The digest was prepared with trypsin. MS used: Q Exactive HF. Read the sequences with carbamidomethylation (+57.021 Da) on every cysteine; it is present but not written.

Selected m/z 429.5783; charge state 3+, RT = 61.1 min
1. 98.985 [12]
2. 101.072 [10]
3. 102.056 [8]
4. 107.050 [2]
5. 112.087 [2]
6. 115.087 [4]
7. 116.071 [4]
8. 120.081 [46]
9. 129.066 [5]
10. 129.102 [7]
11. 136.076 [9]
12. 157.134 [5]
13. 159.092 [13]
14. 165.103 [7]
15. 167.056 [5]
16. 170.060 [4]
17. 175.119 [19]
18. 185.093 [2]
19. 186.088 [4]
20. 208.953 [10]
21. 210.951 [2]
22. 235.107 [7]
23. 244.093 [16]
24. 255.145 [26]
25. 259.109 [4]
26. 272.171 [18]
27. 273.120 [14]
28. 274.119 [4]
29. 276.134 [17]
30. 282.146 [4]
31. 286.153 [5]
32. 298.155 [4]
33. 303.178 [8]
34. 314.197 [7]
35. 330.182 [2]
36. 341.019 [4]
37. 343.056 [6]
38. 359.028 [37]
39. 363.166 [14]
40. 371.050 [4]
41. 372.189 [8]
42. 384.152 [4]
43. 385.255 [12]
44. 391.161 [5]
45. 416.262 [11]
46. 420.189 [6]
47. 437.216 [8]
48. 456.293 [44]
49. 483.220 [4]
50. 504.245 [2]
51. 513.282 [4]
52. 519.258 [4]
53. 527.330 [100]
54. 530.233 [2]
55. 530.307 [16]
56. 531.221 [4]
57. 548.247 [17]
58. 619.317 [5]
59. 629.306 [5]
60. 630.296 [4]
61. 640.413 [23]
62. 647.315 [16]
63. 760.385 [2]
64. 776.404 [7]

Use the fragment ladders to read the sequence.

The precursor at m/z 429.5783, charge 3+, has a neutral mass of 1285.713 Da.

y ions, from the C-terminus, starting at water plus a proton (19.018):
y1 175.119: +156.101 = R
y2 272.171: +97.052 = P
y3 385.255: +113.084 = L/I
y4 456.293: +71.038 = A
y5 527.330: +71.037 = A
y6 640.413: +113.083 = L/I
Going from the last y ion to the whole peptide (MH+): 646.31 = an open gap

The b series goes from the N-terminus, and its starting value is a proton (1.007):
b2 276.134: +275.127 = a gap consistent with F + Q, or K + M(+15.99)
b3 363.166: +87.032 = S
b4 420.189: +57.023 = G
b5 548.247: +128.058 = Q
b6 647.315: +99.068 = V

Partial sequence: [gap 275.127]SGQVLAALPR. I and L are not distinguished.

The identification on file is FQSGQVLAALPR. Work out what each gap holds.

FQ accounts for the 275.127 gap (calc. 275.127).
The peptide's calculated mass is 1285.714 Da.

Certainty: firm, 99%
Peak identities: imm(Q) 101.072 | imm(R-17) 112.087 | imm(F) 120.081 | y1 175.119 | internal GQ 186.088 | y2-17 255.145 | b2-17 259.109 | y2 272.171 | internal QSG 273.120 | b2 276.134 | b3 363.166 | internal SGQV 372.189 | y3 385.255 | b4 420.189 | y4 456.293 | y5 527.330 | b5-18 530.233 | b5-17 531.221 | b5 548.247 | a6 619.317 | b6-18 629.306 | y6 640.413 | b6 647.315